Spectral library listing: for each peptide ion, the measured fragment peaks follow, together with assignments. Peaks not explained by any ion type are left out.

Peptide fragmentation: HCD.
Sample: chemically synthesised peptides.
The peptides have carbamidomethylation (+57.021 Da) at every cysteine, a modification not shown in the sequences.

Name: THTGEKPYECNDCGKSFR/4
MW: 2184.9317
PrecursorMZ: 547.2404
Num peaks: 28
110.0708 3 H immonium
133.0426 4 C(cam) immonium
136.0754 6 Y immonium
175.1190 4 y1+
211.1192 6 a2+
239.1136 43 b2+
322.1892 5 y2+
340.1609 7 b3+
377.6866 22 y6++
409.2211 13 y3+
508.2201 5 b5-H2O+
511.5464 21 y12+++
521.9786 21 y17++++
522.2288 33 y17++++ 13C
542.7368 79 prec-H2O++++
542.9874 100 prec-NH3++++
554.2451 6 y13+++
572.2361 8 y9++
594.3359 7 y5+
616.2639 18 y15+++
627.7541 5 y10-H2O++
636.7556 10 y10++
649.9489 83 y16+++
654.3260 4 b6+
707.7911 3 b12-H2O++
708.2823 3 b12-NH3++
718.2877 14 y11++
766.8154 36 y12++
Chance of being right: 99%

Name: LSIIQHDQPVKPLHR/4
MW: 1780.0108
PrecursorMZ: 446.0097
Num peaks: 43
110.0713 18 H immonium
169.1337 7 internal PV-CO
173.1284 72 a2+
175.1190 28 y1+
183.1128 3 b2-H2O+
197.1277 4 internal PV
199.1802 14 internal II-CO
201.1232 32 b2+
227.1755 3 internal II
242.1499 8 internal IQ
253.0926 13 internal HD
261.6609 16 y4++
266.1248 3 internal QH
296.1970 4 b3-H2O+
312.1790 8 y2+
314.2069 3 b3+
325.7085 4 y5++
379.2092 4 internal IQH
381.1512 15 internal QHD
409.5635 6 y10+++
423.7707 9 y7++
425.2610 8 y3+
479.2877 14 y8-NH3++
487.7990 3 y8++
489.9424 17 y12+++
494.2371 5 internal IQHD
505.2889 5 y4-NH3+
509.2112 5 internal QHDQ
522.3144 100 y4+
527.6423 4 y13+++
545.3121 11 y9++
556.6495 9 y14+++
613.8405 50 y10++
650.4114 25 y5+
668.8639 16 y11-H2O++
669.3593 40 y11-NH3++
677.8713 17 y11++
734.4130 26 y12++
749.4795 5 y6+
846.5320 30 y7+
957.5610 4 y8-NH3+
974.5902 11 y8+
1089.6150 8 y9+
Chance of being right: 99%